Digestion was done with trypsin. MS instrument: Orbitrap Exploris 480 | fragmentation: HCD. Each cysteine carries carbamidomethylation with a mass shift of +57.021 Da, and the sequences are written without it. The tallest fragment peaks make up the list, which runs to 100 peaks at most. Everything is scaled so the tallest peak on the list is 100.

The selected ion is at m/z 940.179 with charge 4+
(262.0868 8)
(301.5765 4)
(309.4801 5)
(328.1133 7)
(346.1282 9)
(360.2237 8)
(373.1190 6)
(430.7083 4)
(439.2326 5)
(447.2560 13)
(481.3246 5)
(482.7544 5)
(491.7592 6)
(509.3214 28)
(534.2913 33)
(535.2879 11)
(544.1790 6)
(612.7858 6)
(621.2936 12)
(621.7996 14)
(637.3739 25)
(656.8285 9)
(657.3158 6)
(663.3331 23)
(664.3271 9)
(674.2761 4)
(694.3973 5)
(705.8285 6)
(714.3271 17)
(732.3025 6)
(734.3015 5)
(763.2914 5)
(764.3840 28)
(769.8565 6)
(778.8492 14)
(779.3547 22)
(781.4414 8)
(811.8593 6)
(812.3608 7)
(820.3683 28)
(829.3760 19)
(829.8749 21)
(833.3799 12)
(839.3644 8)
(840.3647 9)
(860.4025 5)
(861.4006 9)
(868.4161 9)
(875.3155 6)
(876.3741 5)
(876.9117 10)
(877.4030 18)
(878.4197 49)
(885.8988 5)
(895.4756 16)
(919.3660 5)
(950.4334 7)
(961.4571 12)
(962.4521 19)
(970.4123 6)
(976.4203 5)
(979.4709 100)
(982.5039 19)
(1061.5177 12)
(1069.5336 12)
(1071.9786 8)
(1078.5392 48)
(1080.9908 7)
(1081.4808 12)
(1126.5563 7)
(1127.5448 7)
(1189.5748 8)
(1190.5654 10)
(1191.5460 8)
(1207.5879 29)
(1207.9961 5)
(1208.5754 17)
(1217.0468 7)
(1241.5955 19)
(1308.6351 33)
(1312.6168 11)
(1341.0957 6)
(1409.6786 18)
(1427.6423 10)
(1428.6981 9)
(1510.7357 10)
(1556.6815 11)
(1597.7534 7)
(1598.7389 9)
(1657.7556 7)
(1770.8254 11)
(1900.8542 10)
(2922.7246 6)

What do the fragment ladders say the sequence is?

From precursor m/z 940.179 and charge 4+, the neutral mass comes to 3756.687 Da.

Reading the y ions from the C-terminus, with water plus a proton (19.018) as the start:
y ion 360.2237: +341.2059 = a gap (residues unknown)
y ion 447.2560: +87.0323 = S
y ion 534.2913: +87.0353 = S
y ion 663.3331: +129.0418 = E
y ion 764.3840: +101.0509 = T
y ion 878.4197: +114.0357 = N
y ion 979.4709: +101.0512 = T
y ion 1078.5392: +99.0683 = V
y ion 1207.5879: +129.0487 = E
y ion 1308.6351: +101.0472 = T
y ion 1409.6786: +101.0435 = T
y ion 1510.7357: +101.0571 = T
y ion 1597.7534: +87.0177 = S
Delta mass, final y ion to intact peptide (MH+): 2159.94 = a gap (residues unknown)

The b ladder begins at 1.007 (a proton) and is read from the N-terminus:
b ion 509.3214: +508.3141 = a gap (residues unknown)
b ion 637.3739: +128.0525 = Q
b ion 694.3973: +57.0234 = G
b ion 781.4414: +87.0441 = S
b ion 895.4756: +114.0342 = N
b ion 982.5039: +87.0283 = S
b ion 1069.5336: +87.0297 = S
b ion 1126.5563: +57.0227 = G
b ion 1241.5955: +115.0392 = D
b ion 1312.6168: +71.0213 = A
b ion 1427.6423: +115.0255 = D
b ion 1556.6815: +129.0392 = E
b ion 1770.8254: +214.1439 = a gap consistent with L/I + T

Joining the ladders at b 1770.8254 and y 1597.7534: 390.12 = a gap (residues unknown)

Putting the steps together: [508.3141 Da]QGSNSSGDADE[214.1439 Da][390.12 Da]STTTEVTNTESS[341.2059 Da]. This is not a full sequence.

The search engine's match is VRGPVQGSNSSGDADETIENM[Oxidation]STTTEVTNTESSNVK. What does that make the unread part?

VRGPV accounts for the 508.3141 gap (calc. 508.312).
TI accounts for the 214.1439 gap (calc. 214.132).
ENM[Oxidation] accounts for the 390.12 gap (calc. 390.121).
NVK accounts for the 341.2059 gap (calc. 341.206).
Whole peptide: calculated 3756.687 Da, measured 3756.687.

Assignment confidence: near certain, 99%
Interpreted peaks: 262.0868 (internal NM[Oxidation]), 360.2237 (y3+), 430.7083 (y8-H2O++), 439.2326 (b9-H2O++), 447.2560 (y4+), 481.3246 (a5+), 482.7544 (b10-H2O++), 491.7592 (b10++), 509.3214 (b5+), 534.2913 (y5+), 612.7858 (b13-NH3++), 621.2936 (b13++), 621.7996 (b13++ iso1), 637.3739 (b6+), 656.8285 (b14++), 663.3331 (y6+), 694.3973 (b7+), 705.8285 (b15-NH3++), 714.3271 (b15++), 764.3840 (y7+), 769.8565 (b16-H2O++), 778.8492 (b16++), 779.3547 (b16++ iso1), 781.4414 (b8+), 820.3683 (b17-H2O++), 829.3760 (b17++), 829.8749 (b17++ iso1), 860.4025 (y8-H2O+), 861.4006 (y8-NH3+), 876.9117 (b18-H2O++), 877.4030 (b18-NH3++), 878.4197 (y8+), 885.8988 (b18++), 895.4756 (b9+), 950.4334 (b19++), 961.4571 (y9-H2O+), 962.4521 (y9-NH3+), 979.4709 (y9+), 982.5039 (b10+), 1061.5177 (y10-NH3+), 1069.5336 (b11+), 1071.9786 (b21-H2O++), 1078.5392 (y10+), 1080.9908 (b21++), 1126.5563 (b12+), 1189.5748 (y11-H2O+), 1190.5654 (y11-NH3+), 1207.5879 (y11+), 1217.0468 (b24-NH3++), 1241.5955 (b13+), 1308.6351 (y12+), 1312.6168 (b14+), 1409.6786 (y13+), 1427.6423 (b15+), 1510.7357 (y14+), 1556.6815 (b16+), 1597.7534 (y15+), 1657.7556 (b17+), 1770.8254 (b18+)